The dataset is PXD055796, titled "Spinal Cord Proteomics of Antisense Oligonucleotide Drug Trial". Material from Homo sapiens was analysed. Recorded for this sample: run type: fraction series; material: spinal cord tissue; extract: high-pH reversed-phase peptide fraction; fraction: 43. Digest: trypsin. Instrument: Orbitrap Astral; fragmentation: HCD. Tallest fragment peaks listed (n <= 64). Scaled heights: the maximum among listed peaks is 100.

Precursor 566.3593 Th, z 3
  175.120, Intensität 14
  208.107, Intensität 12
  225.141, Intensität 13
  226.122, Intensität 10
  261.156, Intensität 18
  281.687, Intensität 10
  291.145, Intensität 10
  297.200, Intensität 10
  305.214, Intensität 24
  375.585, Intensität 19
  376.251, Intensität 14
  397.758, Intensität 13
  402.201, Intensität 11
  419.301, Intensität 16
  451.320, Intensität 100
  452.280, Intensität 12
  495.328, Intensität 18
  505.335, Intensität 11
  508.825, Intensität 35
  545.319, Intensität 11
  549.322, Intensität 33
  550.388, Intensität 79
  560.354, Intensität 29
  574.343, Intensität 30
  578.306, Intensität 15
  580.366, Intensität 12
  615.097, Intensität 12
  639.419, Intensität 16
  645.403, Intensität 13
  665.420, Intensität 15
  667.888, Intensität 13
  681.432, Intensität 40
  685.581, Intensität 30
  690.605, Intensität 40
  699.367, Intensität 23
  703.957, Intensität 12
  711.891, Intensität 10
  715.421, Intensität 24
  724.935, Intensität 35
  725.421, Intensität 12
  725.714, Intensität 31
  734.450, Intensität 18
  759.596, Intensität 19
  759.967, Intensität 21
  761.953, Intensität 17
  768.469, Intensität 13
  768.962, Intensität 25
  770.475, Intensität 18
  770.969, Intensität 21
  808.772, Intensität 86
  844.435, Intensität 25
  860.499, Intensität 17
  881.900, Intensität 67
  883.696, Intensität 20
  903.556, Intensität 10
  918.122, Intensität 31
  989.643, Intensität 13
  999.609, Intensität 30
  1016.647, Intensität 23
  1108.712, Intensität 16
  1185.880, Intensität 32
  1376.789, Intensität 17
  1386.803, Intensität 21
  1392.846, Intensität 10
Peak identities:
- 451.320: y1 +K[+304.2071]
- 550.388: y2 +V
- 681.432: y3 +M
- 397.758: y4²⁺ +L
- 903.556: b5
- 452.280: b5²⁺
- 1016.647: b6 +L
- 508.825: b6²⁺
- 574.343: b7²⁺ +M
- 999.609: b6-NH3
- 560.354: p-H2O³⁺
- 305.214: tag ion
Suggested sequence: [+304.2071]-REILSLMVK[+304.2071]
Match probability: 90%
Mods: a TMTpro tag on the N-terminus and a TMTpro tag on K9; Elemental formula: C64[13C]14H139N15[15N]4O19S; Calculated mass: 1696.0566 Da; Mass error: -0.3 ppm; Intensity explained: 29%; Backbone bonds with an ion: 4 of 8; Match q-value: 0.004; Species: Homo sapiens; Observed mass: 1696.056 Da